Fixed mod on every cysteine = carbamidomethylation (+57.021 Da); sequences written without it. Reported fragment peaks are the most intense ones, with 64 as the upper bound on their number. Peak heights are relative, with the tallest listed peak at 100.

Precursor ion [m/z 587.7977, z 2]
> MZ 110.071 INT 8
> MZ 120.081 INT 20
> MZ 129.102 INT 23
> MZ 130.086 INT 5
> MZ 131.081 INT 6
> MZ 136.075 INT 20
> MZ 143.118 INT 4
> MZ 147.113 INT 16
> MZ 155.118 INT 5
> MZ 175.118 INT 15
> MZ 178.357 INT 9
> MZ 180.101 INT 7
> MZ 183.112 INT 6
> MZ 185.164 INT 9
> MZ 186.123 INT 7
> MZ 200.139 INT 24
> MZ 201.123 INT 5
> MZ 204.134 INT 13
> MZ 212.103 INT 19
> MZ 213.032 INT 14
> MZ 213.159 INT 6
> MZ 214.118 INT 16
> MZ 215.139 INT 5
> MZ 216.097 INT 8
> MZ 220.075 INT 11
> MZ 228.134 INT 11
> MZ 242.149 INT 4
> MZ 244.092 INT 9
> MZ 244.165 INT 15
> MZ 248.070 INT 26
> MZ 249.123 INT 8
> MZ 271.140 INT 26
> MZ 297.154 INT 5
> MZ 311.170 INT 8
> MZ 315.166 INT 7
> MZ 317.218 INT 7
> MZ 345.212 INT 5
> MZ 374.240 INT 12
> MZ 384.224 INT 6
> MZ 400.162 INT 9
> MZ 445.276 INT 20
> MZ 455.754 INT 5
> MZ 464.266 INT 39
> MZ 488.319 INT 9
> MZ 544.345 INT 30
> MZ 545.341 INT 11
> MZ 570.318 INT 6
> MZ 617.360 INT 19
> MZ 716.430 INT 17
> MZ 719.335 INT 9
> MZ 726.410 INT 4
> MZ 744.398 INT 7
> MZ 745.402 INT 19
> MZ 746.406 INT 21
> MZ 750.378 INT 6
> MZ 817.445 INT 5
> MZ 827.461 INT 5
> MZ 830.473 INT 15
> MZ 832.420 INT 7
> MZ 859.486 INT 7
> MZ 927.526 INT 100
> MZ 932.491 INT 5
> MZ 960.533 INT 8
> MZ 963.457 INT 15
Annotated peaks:
927.526	y8
464.266	y8^2+
248.070	b2
617.360	y5
716.430	y6
175.118	y1
830.473	y7
220.075	a2
488.319	y4
311.170	internal PNV
455.754	y8-NH3^2+
Leading candidate: SCPNVETIVR (confidence 99%)
Elemental formula: C48H83N15O17S | Backbone bonds with an ion: 6 of 9 | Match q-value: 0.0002 | Residues the ladder does not order: S1-C2, T7-V9

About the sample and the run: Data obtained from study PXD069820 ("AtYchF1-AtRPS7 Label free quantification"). The sample was sourced from Arabidopsis thaliana. Sample conditions: material: whole seedlings; time: 11 days old. The peptides result from digestion with trypsin. Acquisition: HCD on Orbitrap Fusion Lumos.